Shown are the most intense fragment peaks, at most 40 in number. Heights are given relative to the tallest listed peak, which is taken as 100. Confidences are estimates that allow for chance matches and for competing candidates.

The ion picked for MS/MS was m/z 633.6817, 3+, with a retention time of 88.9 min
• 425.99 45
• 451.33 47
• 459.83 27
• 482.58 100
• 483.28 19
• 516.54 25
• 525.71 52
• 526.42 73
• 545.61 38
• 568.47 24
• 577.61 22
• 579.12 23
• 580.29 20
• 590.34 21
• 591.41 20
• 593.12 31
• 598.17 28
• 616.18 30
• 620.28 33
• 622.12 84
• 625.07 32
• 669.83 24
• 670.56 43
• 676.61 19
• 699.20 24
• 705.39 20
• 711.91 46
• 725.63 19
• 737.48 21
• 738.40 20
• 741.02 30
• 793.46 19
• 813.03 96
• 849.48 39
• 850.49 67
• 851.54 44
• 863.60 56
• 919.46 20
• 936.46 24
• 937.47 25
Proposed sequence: (tmtpro)-VFWLLSGSDSQVTR
Est. probability: 90%
Mass error: +0.5 ppm | Matched intensity: 23% | Backbone bonds with an ion: 7 of 13 | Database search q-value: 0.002 | Source protein: Threonine synthase-like 2 (THNSL2, Q86YJ6) | Protein positions: 325-338 | Species: Homo sapiens | Residues whose order the peaks leave open: V1-W3, G7-S8, Q11-R14
Identified fragments: 850.49 is b4, 525.71 is y10²⁺, 851.54 is b4 13C, 849.48 is y8, 598.17 is b8²⁺, 936.46 is y9, 699.20 is b10²⁺, 737.48 is b3, 590.34 is y5, 705.39 is y6

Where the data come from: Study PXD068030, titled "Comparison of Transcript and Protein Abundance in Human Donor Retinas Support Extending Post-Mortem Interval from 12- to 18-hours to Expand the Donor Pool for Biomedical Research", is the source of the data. Organism: Homo sapiens. Sample details: material: retina (macular punch inferior to fovea); mixed in multiplex: post-mortem interval 12 h and 18 h, 7 donors; fraction: high pH fraction 40% acetonitrile. The proteins had been digested by trypsin. For these measurements the instrument was Orbitrap Eclipse and fragmentation was done by CID. Fragment m/z values are accurate only to about 0.5.